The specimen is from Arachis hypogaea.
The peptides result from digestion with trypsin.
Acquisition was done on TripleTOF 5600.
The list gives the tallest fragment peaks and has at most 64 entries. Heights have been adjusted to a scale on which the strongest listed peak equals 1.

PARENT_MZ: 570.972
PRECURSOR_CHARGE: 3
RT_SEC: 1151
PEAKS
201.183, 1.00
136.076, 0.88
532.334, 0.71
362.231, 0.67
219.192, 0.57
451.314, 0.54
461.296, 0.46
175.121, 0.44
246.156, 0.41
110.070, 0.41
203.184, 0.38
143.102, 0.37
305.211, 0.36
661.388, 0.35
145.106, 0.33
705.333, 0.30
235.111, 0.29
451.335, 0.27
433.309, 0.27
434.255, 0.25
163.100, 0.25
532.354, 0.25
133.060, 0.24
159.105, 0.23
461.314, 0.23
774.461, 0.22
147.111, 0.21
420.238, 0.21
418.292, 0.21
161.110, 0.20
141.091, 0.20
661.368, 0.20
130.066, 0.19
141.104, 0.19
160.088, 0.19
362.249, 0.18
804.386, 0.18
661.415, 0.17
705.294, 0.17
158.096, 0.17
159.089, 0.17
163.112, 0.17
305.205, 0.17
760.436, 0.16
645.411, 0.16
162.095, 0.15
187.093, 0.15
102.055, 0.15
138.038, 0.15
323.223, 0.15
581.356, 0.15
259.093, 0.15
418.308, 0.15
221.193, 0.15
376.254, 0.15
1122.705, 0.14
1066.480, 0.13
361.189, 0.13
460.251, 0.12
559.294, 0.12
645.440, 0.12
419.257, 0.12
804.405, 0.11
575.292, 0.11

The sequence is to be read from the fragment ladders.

The precursor has m/z 570.972 and charge 3+, which gives a neutral mass of 1709.894 Da.

The y ions, taken from the C-terminus, build up from water plus a proton (19.018):
y1 175.121: +156.103 = R
y2 246.156: +71.035 = A
y3 361.189: +115.033 = D
y? 804.386: +443.197 = unidentified residues
y? 1066.480: +262.094 = tentatively D + F, or M + M, order unknown
Difference between MH+ and the last y ion: 644.42 = unidentified residues

The b series goes from the N-terminus, and its starting value is a proton (1.007):
b1 362.231: +361.224 = G with the terminal +304.21
b2 461.296: +99.065 = V
b3 532.334: +71.038 = A
b4 645.411: +113.077 = L/I
b5 760.436: +115.025 = tentatively D

Given the precursor mass, the b ion at 760.436 and the y ion at 804.386 break bonds that are 147.09 apart: F

These steps get as far as [+304.2054]-GVAL<gap 115.025>F<gap 443.197>DAR, leaving the gaps open. Leu and Ile weigh the same, so both are written L.

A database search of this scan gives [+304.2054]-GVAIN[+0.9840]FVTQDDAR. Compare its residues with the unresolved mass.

Gap 115.025 -> N[+0.9840] (115.027)
Gap 443.197 -> VTQD (443.202)
The peptide's calculated mass is 1709.889 Da.

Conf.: 0.99
Fragment matches:
532.334	b3
362.231	b1
461.296	b2
175.121	y1
246.156	y2
305.211	cleaved tag
433.309	a2
804.386	y7
760.436	b5
645.411	b4
1066.480	y9
361.189	y3